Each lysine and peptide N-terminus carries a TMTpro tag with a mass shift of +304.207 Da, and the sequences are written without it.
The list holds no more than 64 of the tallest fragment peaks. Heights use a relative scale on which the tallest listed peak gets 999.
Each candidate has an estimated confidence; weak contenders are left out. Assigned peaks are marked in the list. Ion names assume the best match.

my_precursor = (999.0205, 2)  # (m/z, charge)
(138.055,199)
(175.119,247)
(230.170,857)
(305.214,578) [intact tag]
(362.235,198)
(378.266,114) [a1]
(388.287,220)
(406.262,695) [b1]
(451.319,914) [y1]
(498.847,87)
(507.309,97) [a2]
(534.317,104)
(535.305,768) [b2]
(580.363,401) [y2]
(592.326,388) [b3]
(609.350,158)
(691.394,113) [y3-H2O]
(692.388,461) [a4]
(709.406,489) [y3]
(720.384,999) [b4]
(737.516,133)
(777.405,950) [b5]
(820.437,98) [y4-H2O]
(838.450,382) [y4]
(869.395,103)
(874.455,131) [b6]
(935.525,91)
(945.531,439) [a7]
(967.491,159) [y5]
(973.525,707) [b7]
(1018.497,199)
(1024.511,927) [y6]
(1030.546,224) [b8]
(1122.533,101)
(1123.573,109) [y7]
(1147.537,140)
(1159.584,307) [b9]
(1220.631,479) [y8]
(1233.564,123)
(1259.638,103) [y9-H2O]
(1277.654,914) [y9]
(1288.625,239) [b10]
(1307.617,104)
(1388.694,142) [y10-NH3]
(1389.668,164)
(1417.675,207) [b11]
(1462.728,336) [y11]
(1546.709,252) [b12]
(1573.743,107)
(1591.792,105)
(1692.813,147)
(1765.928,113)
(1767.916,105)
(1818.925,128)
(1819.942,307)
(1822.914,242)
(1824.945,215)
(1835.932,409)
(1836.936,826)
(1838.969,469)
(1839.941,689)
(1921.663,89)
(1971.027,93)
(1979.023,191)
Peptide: TEGQGPVGEEEEK (near certain, 99%)
Modified residues: only the fixed ones
Chemical formula: C72[13C]14H139N17[15N]4O32
Theoretical neutral mass: 1996.0246 Da
Error: +0.9 ppm
Bond coverage: 12 of 12
From protein: Density-regulated protein (Denr, Q9CQJ6)
Position in protein: 81-93
Protein's organism: Mus musculus
Residues the ladder does not order: none

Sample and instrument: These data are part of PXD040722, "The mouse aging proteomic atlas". Source species: Mus musculus. Recorded for this sample: strain: C57BL/6J; genotype: wild type; mixed in run: ages 6, 15, 24 and 30 months. Enzymatic digestion was performed using trypsin. Tandem mass spectra were obtained on Orbitrap Fusion Lumos.